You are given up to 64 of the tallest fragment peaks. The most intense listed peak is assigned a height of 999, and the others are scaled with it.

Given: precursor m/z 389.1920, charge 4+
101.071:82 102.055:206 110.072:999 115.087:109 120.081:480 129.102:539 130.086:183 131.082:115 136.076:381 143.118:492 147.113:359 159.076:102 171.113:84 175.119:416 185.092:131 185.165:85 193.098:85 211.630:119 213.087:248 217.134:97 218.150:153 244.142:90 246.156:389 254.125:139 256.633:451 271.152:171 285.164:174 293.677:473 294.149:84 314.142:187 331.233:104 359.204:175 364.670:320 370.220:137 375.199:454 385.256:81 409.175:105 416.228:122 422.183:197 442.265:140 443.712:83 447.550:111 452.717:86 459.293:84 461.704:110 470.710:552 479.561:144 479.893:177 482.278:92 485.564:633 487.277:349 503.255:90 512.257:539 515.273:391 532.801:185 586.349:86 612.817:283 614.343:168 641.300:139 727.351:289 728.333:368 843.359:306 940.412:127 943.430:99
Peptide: VNRPFPDSEHEAR, 99%
Modifications: none; Formula: C66H100N22O22; Calculated mass: 1552.7383 Da; Precursor error: +0.4 ppm; Intensity explained: 56%; Cleavages seen: 11 of 12; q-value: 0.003; Protein match: Cis-aconitate decarboxylase (Acod1, P54987); Position in protein: 320-332; Species: Mus musculus; Neutral mass: 1552.739 Da; Order taken from the database: P4-F5
What each peak is:
imm. E	102.055
imm. H	110.072
imm. F	120.081
y1	175.119
int(PD-CO)	185.092
int(PD)	213.087
y2	246.156
y4 2+	256.633
int(NR)	271.152
y8 3+	314.142
y6 2+	364.670
b3	370.220
y3	375.199
y7 2+	422.183
y11 3+	447.550
y8-H2O 2+	461.704
y8 2+	470.710
y12 3+	485.564
y4	512.257
int(NRPF)	515.273
a5	586.349
b5	614.343
y5	641.300
y6	728.333
y7	843.359
y8	940.412

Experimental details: Sampled organism(s): Mus musculus. Proteins were subjected to digestion with trypsin. Mass spectrometer: Q Exactive HF. Fragmentation method: HCD.